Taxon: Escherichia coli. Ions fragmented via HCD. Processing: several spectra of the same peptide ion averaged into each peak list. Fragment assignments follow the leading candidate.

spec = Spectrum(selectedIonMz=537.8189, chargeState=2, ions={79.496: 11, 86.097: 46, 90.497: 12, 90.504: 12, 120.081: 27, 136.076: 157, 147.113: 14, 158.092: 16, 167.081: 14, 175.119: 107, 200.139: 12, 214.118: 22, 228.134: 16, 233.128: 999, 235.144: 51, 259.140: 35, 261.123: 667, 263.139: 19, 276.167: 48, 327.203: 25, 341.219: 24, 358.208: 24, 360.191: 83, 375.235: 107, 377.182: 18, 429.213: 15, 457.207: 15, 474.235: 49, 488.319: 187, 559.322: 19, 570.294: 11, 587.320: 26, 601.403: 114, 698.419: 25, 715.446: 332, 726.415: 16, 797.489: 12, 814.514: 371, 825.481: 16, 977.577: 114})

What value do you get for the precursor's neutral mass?
It is 1073.623 Da, since (m/z − 1.00728) × 2 gives that value.

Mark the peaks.
y1 +R: 175.12
y2 +T: 276.17
y3 +V: 375.24
y4 +I: 488.32
y5 +L: 601.40
y6 +N: 715.45
y7 +V: 814.51
y8 +Y: 977.58
b2 +PY: 261.12
b3 +V: 360.19
b4 +N: 474.24
b5 +L: 587.32
y1-NH3: 158.09
y2-NH3: 259.14
y3-NH3: 358.21
y6-NH3: 698.42
y7-NH3: 797.49
b4-NH3: 457.21
b5-NH3: 570.29
a2: 233.13
a5: 559.32
internal NL-CO: 200.14
internal VN: 214.12
internal NL: 228.13
internal YV-CO: 235.14
internal YV: 263.14
internal VNL: 327.20
internal NLI: 341.22
internal YVN: 377.18
L/I immonium: 86.10
Y immonium: 136.08

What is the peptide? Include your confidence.
PYVNLIVTR
Confidence: secure

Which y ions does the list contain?
y1, y2, y3, y4, y5, y6, y7 and y8.